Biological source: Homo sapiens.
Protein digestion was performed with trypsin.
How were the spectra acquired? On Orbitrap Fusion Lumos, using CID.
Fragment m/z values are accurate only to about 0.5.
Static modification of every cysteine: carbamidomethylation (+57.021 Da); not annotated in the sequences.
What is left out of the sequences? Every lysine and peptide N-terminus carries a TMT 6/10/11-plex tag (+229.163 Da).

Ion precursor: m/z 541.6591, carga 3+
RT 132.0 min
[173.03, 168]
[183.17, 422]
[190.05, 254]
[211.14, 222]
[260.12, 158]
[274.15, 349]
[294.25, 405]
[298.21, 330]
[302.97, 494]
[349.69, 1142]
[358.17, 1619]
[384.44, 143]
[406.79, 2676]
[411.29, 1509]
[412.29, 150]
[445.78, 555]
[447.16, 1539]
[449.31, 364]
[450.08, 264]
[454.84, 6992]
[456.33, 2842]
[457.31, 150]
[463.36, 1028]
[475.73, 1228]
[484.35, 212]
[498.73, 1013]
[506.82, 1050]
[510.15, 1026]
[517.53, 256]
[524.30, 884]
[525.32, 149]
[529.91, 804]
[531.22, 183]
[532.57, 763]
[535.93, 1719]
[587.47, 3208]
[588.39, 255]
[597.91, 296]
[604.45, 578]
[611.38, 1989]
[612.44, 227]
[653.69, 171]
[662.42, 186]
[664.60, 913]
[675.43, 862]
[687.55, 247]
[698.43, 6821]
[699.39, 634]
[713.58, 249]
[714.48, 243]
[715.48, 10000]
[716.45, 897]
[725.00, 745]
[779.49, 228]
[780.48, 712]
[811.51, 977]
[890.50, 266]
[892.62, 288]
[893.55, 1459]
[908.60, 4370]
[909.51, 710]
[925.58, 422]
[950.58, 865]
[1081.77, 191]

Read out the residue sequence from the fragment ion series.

Precursor m/z 541.6591 at 3+ works out to 1621.955 Da neutral mass.

The y-ion series, read from the C-terminus, with a start of 19.018 (water plus a proton):
y2 274.15: +255.13 = maybe R + V; order not shown
y3 411.29: +137.14 = H
y4 524.30: +113.01 = L/I
y5 611.38: +87.08 = S
y6 698.43: +87.05 = S
y7 811.51: +113.08 = L/I
y8 908.60: +97.09 = P
Last y ion to whole peptide (MH+): 714.36 = maybe K(+229.16) + Q, after taking off the terminal +229.16; order not shown

b series, read from the N-terminus, starting from a proton (1.007):
b2 456.33: +455.32 = maybe E + P, or L/I + L/I, after taking off the terminal +229.16; order not shown
b3 587.47: +131.14 = M
b4 715.48: +128.01 = Q
b6 925.58: +210.10 = maybe L/I + P; order not shown

What the steps support is <455.32>MQPLSSLH<255.13>; they leave the rest open. I and L are not distinguished.

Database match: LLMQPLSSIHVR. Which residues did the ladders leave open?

455.32 = [TMT6plex]-LL (calculated 455.331)
255.13 = VR (calculated 255.170)
Whole peptide: calculated 1621.954 Da, measured 1621.955.

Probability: 0.99
Peak assignments:
274.15 y2
349.69 y6++
411.29 y3
412.29 y3 isotope
445.78 y8-H2O++
454.84 y8++
456.33 b2
457.31 b2 isotope
463.36 b6++
506.82 b7++
524.30 y4
525.32 y4 isotope
535.93 precursor-H2O+++
587.47 b3
588.39 b3 isotope
597.91 b9-H2O++
611.38 y5
612.44 y5 isotope
675.43 b10++
698.43 y6
699.39 y6 isotope
715.48 b4
716.45 b4 isotope
725.00 b11++
811.51 y7
908.60 y8
909.51 y8 isotope
925.58 b6